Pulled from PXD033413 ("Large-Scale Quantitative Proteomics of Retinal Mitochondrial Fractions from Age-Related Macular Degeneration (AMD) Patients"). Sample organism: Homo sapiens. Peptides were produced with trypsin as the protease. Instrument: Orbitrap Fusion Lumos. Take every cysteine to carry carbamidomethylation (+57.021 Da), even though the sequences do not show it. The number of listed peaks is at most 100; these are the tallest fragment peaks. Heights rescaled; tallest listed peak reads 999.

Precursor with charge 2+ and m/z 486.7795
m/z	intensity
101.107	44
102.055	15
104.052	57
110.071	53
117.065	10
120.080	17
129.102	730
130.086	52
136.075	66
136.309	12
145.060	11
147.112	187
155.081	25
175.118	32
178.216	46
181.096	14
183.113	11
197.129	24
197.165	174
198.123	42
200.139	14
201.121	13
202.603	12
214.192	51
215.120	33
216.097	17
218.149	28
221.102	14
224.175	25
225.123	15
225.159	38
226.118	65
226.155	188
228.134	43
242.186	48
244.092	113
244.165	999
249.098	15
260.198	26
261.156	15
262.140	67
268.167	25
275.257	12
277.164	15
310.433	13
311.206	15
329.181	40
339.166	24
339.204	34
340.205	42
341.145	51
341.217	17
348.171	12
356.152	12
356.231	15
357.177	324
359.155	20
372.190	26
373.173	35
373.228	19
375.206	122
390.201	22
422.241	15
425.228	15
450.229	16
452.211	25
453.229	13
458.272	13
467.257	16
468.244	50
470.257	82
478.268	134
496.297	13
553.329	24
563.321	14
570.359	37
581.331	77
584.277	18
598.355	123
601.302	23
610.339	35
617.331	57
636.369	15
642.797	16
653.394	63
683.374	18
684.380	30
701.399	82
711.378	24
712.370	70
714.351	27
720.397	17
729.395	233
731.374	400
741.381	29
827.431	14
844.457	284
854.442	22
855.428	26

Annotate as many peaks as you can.
101.107 a1, 102.055 imm E, 104.052 imm M, 129.102 y1-18, 130.086 y1-17, 147.112 y1, 200.139 IN-28 internal, 214.192 a2, 216.097 NE-28 internal, 224.175 b2-18, 225.159 b2-17, 226.155 y2-18, 228.134 IN internal, 242.186 b2, 244.092 NE internal, 244.165 y2, 339.166 INE-18 internal, 339.204 b3-17, 356.231 b3, 357.177 INE internal, 375.206 y3, 467.257 b4-18, 468.244 b4-17, 470.257 INEL internal, 478.268 precursor-17(2+), 570.359 a5, 581.331 b5-17, 598.355 b5, 617.331 y5, 701.399 a6, 711.378 b6-18, 712.370 b6-17, 714.351 y6-17, 729.395 b6, 731.374 y6, 827.431 y7-17, 844.457 y7

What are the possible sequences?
{"KINELMPK": "99%"}

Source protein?
Mesencephalic astrocyte-derived neurotrophic factor (MANF, P55145), residues 163 to 170.

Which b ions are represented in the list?
b2, b3, b5 and b6.

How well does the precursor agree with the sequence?
-3.0 ppm, based on a calculated m/z of 486.7810.